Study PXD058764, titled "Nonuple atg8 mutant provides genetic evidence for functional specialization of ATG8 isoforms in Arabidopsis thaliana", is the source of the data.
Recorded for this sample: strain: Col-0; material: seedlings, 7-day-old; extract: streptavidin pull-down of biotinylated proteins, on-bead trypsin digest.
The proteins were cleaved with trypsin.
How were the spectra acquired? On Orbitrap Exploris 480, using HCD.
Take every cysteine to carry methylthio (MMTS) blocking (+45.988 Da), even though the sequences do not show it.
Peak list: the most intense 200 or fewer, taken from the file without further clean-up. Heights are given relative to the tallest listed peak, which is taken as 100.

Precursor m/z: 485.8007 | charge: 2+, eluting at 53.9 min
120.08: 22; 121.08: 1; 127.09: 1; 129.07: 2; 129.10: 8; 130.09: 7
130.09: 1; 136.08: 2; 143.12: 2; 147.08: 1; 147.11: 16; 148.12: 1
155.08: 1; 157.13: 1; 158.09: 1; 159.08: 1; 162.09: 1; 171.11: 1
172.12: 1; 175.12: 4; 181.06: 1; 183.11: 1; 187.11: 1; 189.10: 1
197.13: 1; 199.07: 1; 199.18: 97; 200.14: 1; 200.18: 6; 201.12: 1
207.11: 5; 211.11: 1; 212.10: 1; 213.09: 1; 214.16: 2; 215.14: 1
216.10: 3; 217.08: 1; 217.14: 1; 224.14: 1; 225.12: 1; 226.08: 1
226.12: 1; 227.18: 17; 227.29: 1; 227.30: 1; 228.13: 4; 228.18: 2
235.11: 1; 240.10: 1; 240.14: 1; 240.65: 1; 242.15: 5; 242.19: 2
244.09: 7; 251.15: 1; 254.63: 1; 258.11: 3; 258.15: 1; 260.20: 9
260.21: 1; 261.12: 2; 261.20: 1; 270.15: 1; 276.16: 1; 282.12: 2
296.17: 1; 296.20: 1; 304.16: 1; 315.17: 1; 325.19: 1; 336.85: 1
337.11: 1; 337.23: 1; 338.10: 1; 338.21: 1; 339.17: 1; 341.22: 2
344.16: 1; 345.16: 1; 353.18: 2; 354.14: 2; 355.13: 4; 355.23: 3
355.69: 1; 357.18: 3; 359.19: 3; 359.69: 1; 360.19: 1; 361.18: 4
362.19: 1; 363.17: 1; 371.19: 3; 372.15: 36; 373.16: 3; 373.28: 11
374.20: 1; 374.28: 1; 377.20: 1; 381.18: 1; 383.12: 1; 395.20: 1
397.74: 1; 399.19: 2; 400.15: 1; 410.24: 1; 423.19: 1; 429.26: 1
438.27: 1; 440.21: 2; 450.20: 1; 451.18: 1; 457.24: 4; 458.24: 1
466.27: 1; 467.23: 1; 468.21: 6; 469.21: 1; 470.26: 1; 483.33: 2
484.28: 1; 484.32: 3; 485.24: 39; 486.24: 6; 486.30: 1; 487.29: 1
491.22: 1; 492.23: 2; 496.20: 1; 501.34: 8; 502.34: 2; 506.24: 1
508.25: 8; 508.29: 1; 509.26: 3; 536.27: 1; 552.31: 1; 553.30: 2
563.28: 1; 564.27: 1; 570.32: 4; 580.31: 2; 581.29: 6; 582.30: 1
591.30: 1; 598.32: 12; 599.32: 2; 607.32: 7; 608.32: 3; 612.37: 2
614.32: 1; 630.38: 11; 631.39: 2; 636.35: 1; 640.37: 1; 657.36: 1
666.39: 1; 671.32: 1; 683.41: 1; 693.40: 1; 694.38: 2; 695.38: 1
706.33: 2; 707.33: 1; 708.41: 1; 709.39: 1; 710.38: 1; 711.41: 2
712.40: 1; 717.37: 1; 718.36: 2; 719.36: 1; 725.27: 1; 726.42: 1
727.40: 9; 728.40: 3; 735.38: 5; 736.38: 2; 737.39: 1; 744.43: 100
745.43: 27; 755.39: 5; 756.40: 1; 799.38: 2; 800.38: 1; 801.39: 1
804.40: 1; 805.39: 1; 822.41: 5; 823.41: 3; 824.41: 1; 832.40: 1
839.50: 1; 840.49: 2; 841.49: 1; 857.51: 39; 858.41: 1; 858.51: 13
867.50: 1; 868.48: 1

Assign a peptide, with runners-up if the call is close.
IINEQLIK - 0.99

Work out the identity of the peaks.
129.10 y1-H2O+; 130.09 y1-NH3+; 147.11 y1+; 148.12 y1+ isotope; 199.18 a2+; 200.14 int. IN-CO; 200.18 a2+ isotope; 214.16 int. QL-CO; 216.10 int. NE-CO; 226.08 int. NE-H2O; 227.18 b2+; 228.13 int. IN; 240.10 int. EQ-H2O; 242.15 int. QL; 242.19 y2-H2O+; 244.09 int. NE; 258.11 int. EQ; 260.20 y2+; 261.20 y2+ isotope; 339.17 int. INE-H2O; 341.22 b3+; 353.18 int. EQL-H2O; 354.14 int. NEQ-H2O; 355.23 int. QLI; 357.18 int. INE; 371.19 int. EQL; 372.15 int. NEQ; 373.16 int. NEQ isotope; 373.28 y3+; 374.28 y3+ isotope; 429.26 y7++; 470.26 b4+; 483.33 y4-H2O+; 484.28 int. EQLI; 485.24 int. INEQ; 486.24 int. INEQ isotope; 501.34 y4+; 502.34 y4+ isotope; 570.32 a5+; 580.31 b5-H2O+; 581.29 b5-NH3+; 582.30 b5-NH3+ isotope; 598.32 b5+; 599.32 b5+ isotope; 612.37 y5-H2O+; 630.38 y5+; 631.39 y5+ isotope; 683.41 a6+; 693.40 b6-H2O+; 694.38 b6-NH3+; 695.38 b6-NH3+ isotope; 711.41 b6+; 712.40 b6+ isotope; 726.42 y6-H2O+; 727.40 y6-NH3+; 728.40 y6-NH3+ isotope; 744.43 y6+; 745.43 y6+ isotope; 839.50 y7-H2O+; 840.49 y7-NH3+; 841.49 y7-NH3+ isotope; 857.51 y7+; 858.51 y7+ isotope

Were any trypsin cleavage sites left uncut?
None.

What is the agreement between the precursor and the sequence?
By calculation the m/z is 485.8002, which means an error of +1.0 ppm.